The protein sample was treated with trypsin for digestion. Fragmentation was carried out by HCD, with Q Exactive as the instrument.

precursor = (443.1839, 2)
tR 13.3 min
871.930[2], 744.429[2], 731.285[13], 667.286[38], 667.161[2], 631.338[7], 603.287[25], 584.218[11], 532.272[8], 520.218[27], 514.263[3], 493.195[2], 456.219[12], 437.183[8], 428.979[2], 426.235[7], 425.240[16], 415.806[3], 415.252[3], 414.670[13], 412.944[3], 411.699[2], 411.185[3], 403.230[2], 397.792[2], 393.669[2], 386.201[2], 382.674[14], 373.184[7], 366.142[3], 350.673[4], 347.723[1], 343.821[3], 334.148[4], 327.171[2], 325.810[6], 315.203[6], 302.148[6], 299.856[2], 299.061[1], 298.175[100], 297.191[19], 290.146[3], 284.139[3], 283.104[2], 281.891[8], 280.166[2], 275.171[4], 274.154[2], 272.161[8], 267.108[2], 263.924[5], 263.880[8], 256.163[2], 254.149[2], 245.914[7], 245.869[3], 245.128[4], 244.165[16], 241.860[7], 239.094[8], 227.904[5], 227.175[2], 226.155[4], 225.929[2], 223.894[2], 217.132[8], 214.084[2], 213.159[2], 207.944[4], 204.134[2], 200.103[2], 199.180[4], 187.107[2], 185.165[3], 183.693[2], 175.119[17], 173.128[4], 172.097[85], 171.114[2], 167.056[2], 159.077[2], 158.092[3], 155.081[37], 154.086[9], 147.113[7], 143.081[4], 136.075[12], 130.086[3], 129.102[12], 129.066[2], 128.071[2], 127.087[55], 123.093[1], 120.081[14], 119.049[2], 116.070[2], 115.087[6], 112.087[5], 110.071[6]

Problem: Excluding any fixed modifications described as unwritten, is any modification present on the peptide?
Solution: Affirmative: oxidation on M4 and oxidation on M5.

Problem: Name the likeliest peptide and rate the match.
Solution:
  GPFM(ox)M(ox)DR	confident, 99%

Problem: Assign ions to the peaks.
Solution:
* 175.119 = y1
* 290.146 = y2
* 437.183 = y3
* 584.218 = y4
* 731.285 = y5
* 366.142 = y5^2+
* 414.670 = y6^2+
* 155.081 = b2
* 302.148 = b3
* 158.092 = y1-NH3
* 373.184 = y3-CH4SO
* 520.218 = y4-CH4SO
* 667.286 = y5-CH4SO
* 334.148 = y5-CH4SO^2+
* 382.674 = y6-CH4SO^2+
* 284.139 = b3-H2O
* 127.087 = a2
* 274.154 = a3
* 411.185 = precursor-CH4SO^2+
* 112.087 = immonium R-NH3
* 120.081 = immonium F

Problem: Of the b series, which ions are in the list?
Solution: b2 and b3.

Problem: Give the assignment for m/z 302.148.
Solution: The identity of the m/z 302.148 peak is b3: the first 3 residues (GPF), charge 1+.

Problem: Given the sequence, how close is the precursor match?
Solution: Calc. m/z 443.1833, error +1.3 ppm.

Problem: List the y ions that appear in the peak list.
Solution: y1, y2, y3, y4, y5 and y6.